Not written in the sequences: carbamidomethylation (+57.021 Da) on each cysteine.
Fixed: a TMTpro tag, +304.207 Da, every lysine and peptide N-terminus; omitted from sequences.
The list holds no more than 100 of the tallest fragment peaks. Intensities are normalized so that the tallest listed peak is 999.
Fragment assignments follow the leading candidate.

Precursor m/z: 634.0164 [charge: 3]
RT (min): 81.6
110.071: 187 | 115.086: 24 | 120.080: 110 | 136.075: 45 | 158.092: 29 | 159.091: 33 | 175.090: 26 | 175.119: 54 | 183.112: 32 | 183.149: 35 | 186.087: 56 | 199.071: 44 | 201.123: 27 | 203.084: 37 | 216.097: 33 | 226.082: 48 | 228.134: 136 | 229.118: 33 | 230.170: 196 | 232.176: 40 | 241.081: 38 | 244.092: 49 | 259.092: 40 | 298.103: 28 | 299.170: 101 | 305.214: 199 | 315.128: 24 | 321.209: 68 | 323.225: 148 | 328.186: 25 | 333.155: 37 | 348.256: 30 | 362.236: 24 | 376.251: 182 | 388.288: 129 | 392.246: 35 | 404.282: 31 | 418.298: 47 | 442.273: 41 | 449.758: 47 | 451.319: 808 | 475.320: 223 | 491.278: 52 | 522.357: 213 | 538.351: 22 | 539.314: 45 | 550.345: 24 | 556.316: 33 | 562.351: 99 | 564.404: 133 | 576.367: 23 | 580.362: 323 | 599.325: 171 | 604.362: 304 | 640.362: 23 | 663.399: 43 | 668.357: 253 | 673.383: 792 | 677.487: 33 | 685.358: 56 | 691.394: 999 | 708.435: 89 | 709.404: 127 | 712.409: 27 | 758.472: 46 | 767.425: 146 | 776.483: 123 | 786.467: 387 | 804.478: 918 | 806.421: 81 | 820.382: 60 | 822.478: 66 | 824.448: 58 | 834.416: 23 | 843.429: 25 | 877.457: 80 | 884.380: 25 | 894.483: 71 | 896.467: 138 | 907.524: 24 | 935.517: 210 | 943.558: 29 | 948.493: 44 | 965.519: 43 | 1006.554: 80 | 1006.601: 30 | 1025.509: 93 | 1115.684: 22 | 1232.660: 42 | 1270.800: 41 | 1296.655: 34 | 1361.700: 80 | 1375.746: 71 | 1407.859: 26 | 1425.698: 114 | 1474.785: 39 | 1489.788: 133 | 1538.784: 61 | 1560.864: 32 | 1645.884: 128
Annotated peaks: 451.319 (y1) | 580.362 (y2) | 709.404 (y3) | 894.483 (y5) | 965.519 (y6) | 376.251 (b1) | 475.320 (b2) | 604.362 (b3) | 691.394 (b4) | 804.478 (b5) | 935.517 (b6) | 1006.554 (b7) | 562.351 (y2-H2O) | 806.421 (y4-NH3) | 877.457 (y5-NH3) | 948.493 (y6-NH3) | 673.383 (b4-H2O) | 786.467 (b5-H2O) | 348.256 (a1) | 576.367 (a3) | 663.399 (a4) | 776.483 (a5) | 907.524 (a6) | 158.092 (AN-CO internal) | 175.090 (MA-CO internal) | 183.112 (SL-H2O internal) | 186.087 (AN internal) | 201.123 (SL internal) | 203.084 (MA internal) | 216.097 (NE-CO internal) | 226.082 (NE-H2O internal) | 229.118 (VE internal) | 241.081 (EE-H2O internal) | 244.092 (NE internal) | 259.092 (EE internal) | 315.128 (ANE internal) | 305.214 (cleaved tag)
Interpretation: AVESLMAANEEK [high]
Modifications: only the fixed ones
Elemental formula: C69[13C]14H140N16[15N]4O27S
Precursor mass error: +0.3 ppm
Bonds covered: 10 of 11
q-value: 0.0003
Protein match: Liprin-beta-1 (Ppfibp1, Q8C8U0)
Residues: 280-291
Protein's organism: Mus musculus
Precursor neutral mass: 1899.027 Da
Order not fixed by the main ion series: A8-N9

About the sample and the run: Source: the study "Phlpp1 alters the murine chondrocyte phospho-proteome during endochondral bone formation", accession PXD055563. The sample comes from Mus musculus. Conditions of this sample: material: chondrocytes; extract: total protein (unenriched); fraction: 01. Cleavage enzyme: trypsin. MS instrument: Orbitrap Fusion Lumos.